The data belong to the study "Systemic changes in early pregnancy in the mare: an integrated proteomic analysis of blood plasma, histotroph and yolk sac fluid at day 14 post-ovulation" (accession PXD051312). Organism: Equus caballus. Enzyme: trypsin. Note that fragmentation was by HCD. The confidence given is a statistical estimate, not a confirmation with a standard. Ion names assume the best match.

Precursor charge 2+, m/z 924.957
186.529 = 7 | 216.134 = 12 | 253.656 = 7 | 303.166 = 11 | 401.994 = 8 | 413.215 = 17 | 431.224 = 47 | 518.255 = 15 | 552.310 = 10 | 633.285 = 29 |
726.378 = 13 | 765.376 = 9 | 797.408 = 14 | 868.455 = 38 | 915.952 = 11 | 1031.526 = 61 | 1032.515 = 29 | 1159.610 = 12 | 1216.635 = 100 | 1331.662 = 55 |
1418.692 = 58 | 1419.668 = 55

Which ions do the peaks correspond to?
1216.635 y11; 1031.526 y9; 1418.692 y13; 1331.662 y12; 431.224 b4; 868.455 y8; 633.285 b6; 413.215 b4-H2O; 518.255 b5; 797.408 y7; 726.378 y6; 216.134 internal SK; 1159.610 y10; 303.166 b3; 915.952 precursor-H2O++; 552.310 y4; 765.376 y14-NH3++

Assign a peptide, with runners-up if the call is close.
SSKQSN(+0.98)GKYAASSYLTR (0.99)

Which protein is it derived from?
Immmunoglobulin lambda light chain variable region (IGL, A0A0A1E6N5), residues 189 to 205; the same sequence is also encoded elsewhere (other genes: 2).

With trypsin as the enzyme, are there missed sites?
Missed cleavage count: 2; located after K3 and K8.

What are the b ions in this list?
b3, b4, b5 and b6.